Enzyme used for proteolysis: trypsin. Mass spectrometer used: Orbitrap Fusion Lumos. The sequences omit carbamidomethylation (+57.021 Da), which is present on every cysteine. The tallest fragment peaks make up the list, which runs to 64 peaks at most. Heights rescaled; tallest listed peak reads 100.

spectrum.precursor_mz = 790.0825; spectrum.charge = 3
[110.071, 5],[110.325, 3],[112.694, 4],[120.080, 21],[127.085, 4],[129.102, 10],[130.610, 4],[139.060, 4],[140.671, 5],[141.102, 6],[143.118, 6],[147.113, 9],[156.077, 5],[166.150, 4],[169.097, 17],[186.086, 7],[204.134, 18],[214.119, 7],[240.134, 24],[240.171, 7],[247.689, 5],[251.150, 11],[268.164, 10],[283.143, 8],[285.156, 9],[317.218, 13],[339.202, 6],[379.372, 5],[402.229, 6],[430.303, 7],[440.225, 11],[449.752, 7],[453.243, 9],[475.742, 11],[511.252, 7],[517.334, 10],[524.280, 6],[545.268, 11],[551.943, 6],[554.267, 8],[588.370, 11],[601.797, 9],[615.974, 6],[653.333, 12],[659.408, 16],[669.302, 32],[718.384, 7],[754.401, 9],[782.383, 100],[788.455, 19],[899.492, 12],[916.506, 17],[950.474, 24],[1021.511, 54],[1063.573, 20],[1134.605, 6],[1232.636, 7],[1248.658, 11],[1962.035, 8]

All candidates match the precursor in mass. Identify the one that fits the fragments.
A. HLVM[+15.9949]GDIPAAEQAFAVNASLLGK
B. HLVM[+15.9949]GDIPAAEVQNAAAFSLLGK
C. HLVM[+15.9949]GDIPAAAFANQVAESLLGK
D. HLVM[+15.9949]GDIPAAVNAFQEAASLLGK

D: HLVM[+15.9949]GDIPAAVNAFQEAASLLGK. Count of matched b and y ions: 15 for A, 14 for B, 14 for C and 20 for D.

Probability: 99%
Marked peaks:
  147.113 y1 +K
  204.134 y2 +G
  317.218 y3 +L
  430.303 y4 +L
  517.334 y5 +S
  588.370 y6 +A
  659.408 y7 +A
  788.455 y8 +E
  916.506 y9 +Q
  1063.573 y10 +F
  1134.605 y11 +A
  1248.658 y12 +N
  251.150 b2 +HL
  669.302 b6
  782.383 b7 +I
  440.225 b8++ +P
  950.474 b9 +A
  475.742 b9++
  1021.511 b10 +A
  653.333 b13++ +VNA
  129.102 y1-H2O
  449.752 y9-H2O++
  718.384 b7-CH4SO
  141.102 internal-PA-CO
  169.097 internal-PA
  186.086 internal-NA
  214.119 internal-VN
  240.134 internal-PAA
  285.156 internal-AVN
  339.202 internal-PAAV
  453.243 internal-PAAVN
  524.280 internal-PAAVNA
  110.071 immonium H
  120.080 immonium F